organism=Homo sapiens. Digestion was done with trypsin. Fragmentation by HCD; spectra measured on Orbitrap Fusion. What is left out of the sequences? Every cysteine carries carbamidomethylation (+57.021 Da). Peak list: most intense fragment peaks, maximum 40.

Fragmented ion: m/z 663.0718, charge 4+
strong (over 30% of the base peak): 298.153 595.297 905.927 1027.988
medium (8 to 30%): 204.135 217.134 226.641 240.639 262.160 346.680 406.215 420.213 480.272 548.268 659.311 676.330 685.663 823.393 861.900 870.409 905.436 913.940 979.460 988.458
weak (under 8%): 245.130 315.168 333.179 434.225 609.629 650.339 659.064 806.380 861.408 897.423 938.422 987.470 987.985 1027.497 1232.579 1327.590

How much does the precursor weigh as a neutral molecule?
Evaluating 4 × (m/z − 1.00728) gives 2648.258 Da.

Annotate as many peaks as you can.
204.135: y2, 217.134: internal PF-CO, 240.639: b4++, 245.130: internal PF, 298.153: b5++, 315.168: y3-H2O, 333.179: y3, 346.680: b6++, 420.213: b7++, 434.225: y4, 480.272: b4, 548.268: y5, 595.297: b5, 609.629: b15+++, 659.311: y6-NH3, 676.330: y6, 685.663: y17+++, 806.380: y13++, 823.393: y7, 861.408: y14-H2O++, 861.900: y14-NH3++, 870.409: y14++, 897.423: y15-NH3++, 905.927: y15++, 913.940: b15++, 938.422: y8, 979.460: y16++, 987.470: b16++, 1027.988: y17++, 1327.590: y11

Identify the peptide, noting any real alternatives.
RVSHDPFAQQRPYEN(deam)FQNTEGK
Match confidence: near certain, 98%

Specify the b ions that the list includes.
b4, b5, b6, b7, b15 and b16.

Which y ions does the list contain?
y2, y3, y4, y5, y6, y7, y8, y11, y13, y14, y15, y16 and y17.

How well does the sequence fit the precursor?
Error +8.0 ppm vs. calculated m/z 663.0665.